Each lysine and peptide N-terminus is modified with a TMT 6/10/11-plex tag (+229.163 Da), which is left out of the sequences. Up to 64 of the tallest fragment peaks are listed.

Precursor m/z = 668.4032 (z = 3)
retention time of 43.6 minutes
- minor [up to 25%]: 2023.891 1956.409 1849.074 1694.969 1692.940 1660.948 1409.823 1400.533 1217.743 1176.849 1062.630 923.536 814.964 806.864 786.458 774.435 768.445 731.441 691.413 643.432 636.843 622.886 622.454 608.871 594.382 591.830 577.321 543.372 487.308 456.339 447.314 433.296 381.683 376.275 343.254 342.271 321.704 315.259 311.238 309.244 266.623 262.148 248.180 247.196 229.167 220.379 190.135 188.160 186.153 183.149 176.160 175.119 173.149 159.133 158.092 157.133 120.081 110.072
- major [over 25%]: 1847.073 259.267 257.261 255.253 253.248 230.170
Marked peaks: 376.275 is y1; 447.314 is y2; 594.382 is y3; 731.441 is y4; 1217.743 is y6; 774.435 is y9^2+; 1660.948 is y10; 343.254 is b1; 456.339 is b2; 543.372 is b3; 786.458 is b5; 1409.823 is b8; 768.445 is b5-H2O; 315.259 is a1; 110.072 is Imm-H; 120.081 is Imm-F; 230.170 is cleaved tag
Peptide: ILSQDKEHFAK (almost certain, 99%)
PTMs: only the fixed ones
Bonds covered: 8 of 10
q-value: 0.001
Measured neutral mass: 2002.188 Da

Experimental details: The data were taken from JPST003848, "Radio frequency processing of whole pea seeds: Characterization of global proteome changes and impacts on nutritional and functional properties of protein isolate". Taxonomy: Lathyrus oleraceus subsp. oleraceus. Sample details: material: seed protein isolate. Digestion enzyme: trypsin. Instrument: Q Exactive.